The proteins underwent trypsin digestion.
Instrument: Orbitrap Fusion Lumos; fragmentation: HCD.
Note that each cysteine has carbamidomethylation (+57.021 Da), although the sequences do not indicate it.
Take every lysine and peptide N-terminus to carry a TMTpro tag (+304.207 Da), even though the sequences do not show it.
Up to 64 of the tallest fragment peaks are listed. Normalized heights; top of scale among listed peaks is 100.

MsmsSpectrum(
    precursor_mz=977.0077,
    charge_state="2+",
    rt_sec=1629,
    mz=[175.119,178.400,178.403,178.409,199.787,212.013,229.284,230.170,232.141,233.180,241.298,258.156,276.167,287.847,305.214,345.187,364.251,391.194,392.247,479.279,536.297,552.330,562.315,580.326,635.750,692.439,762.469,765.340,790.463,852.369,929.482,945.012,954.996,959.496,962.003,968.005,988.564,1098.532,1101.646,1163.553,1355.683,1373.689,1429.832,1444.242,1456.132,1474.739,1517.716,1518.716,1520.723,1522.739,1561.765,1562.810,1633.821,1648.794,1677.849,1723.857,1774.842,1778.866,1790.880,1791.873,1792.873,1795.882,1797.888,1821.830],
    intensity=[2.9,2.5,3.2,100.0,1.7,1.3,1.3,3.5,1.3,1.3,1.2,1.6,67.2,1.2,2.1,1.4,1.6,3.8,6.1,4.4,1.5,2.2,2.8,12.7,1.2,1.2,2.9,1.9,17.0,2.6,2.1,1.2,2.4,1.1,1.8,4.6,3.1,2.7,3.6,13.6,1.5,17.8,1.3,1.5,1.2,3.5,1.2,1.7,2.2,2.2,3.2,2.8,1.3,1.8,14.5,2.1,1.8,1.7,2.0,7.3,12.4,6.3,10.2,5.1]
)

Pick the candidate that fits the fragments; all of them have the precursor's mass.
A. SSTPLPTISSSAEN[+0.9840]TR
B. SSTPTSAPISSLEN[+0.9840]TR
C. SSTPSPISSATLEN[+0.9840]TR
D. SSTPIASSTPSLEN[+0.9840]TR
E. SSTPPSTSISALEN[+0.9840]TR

Choice A, SSTPLPTISSSAEN[+0.9840]TR.

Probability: 99%
Fragment assignments:
276.167	y(2)
1373.689	y(13)
790.463	b(5)
1677.849	b(14)
1163.553	y(11)
580.326	b(3)
392.247	b(1)
968.005	p-H2O²⁺
479.279	b(2)
391.194	y(3)
1101.646	b(8)
1474.739	y(14)
1561.765	y(15)
988.564	b(7)
762.469	a(5)
175.119	y(1)
562.315	b(3)-H2O
1562.810	b(13)
852.369	y(8)
552.330	a(3)
305.214	cleaved tag
765.340	y(7)
258.156	y(2)-H2O
364.251	a(1)
1355.683	y(13)-H2O